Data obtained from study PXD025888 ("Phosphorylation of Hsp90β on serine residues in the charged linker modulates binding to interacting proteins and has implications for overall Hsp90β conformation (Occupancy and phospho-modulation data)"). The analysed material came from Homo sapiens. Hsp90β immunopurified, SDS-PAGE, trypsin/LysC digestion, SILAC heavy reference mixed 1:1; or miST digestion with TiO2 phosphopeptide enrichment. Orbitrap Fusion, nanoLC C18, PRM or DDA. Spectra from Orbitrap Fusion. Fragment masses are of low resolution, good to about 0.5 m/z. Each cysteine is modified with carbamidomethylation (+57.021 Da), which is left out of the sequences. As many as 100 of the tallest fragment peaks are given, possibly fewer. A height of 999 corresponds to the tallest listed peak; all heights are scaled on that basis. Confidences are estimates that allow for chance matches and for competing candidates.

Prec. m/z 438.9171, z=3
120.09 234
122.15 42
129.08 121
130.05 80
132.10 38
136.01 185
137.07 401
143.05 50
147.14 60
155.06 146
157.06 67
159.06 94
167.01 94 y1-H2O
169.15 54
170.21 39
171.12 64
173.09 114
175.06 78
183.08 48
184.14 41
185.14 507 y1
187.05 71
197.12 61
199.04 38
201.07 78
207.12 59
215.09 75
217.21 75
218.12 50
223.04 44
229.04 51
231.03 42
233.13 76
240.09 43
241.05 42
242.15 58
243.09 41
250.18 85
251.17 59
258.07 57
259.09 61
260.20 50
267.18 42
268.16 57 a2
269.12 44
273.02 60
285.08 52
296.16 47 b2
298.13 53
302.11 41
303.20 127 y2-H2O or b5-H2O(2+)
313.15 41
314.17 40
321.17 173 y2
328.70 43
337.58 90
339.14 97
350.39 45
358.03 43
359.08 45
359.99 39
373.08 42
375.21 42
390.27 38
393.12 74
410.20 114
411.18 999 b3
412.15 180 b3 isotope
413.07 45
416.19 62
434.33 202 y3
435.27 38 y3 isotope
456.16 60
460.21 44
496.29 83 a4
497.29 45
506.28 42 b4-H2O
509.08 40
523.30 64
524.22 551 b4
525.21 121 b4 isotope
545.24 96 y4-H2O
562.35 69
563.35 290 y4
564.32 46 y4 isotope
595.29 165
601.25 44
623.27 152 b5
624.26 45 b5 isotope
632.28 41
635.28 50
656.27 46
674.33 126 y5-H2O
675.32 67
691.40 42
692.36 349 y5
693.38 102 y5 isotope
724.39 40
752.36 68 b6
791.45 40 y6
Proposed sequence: R[+10.0083]EDLVEEIK[+8.0142]R[+10.0083]
Match confidence: confident
Elemental formula: C36[13C]18H95N7[15N]10O19
Monoisotopic mass: 1313.7298 Da
Bonds covered: 8 of 9
Protein match: Histidine--tRNA ligase, cytoplasmic (HARS1, P12081)
Residues: 491-500
Precursor neutral mass: 1313.729 Da
Stretches of unproven order: R1-E2